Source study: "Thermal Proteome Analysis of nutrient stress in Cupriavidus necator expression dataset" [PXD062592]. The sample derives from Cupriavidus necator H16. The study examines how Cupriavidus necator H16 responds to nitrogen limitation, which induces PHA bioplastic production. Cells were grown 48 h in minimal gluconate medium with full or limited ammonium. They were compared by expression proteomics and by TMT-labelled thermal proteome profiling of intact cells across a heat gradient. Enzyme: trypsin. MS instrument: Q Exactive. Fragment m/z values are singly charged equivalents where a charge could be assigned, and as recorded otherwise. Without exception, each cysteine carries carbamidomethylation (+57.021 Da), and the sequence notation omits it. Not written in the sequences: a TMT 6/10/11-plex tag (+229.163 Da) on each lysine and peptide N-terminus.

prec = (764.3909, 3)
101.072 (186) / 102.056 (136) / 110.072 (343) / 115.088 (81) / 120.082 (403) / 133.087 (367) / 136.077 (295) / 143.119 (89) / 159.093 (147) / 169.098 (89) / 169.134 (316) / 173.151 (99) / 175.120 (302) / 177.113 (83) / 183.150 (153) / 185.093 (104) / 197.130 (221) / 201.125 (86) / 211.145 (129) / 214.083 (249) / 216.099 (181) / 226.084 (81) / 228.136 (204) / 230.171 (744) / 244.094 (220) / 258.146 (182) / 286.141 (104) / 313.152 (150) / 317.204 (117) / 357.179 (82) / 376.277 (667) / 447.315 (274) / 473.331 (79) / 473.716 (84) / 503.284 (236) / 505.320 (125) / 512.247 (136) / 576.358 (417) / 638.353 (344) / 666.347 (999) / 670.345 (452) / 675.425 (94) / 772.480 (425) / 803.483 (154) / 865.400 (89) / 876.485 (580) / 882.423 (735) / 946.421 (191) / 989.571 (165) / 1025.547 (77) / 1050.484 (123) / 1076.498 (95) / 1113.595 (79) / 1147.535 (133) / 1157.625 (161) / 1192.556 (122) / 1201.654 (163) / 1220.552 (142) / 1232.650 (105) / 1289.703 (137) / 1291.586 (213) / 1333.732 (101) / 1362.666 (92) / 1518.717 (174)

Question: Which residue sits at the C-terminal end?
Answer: It is arginine (R).

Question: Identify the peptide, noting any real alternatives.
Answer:
* SWYPLLNEIPDHAGFM(ox)R (98%)

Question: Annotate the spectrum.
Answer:
  666.347 b3
  230.171 tag ion
  882.423 y8-64
  876.485 b5
  670.345 y6-64
  120.082 immonium F
  638.353 a3
  110.072 immonium H
  175.120 y1
  136.077 immonium Y
  503.284 b2
  946.421 y8
  989.571 b6
  159.093 immonium W
  102.056 immonium E
  317.204 b1
  1232.650 b8
  473.716 y8(2+)
  357.179 internal-LNE

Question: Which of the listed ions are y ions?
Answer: y1 and y8.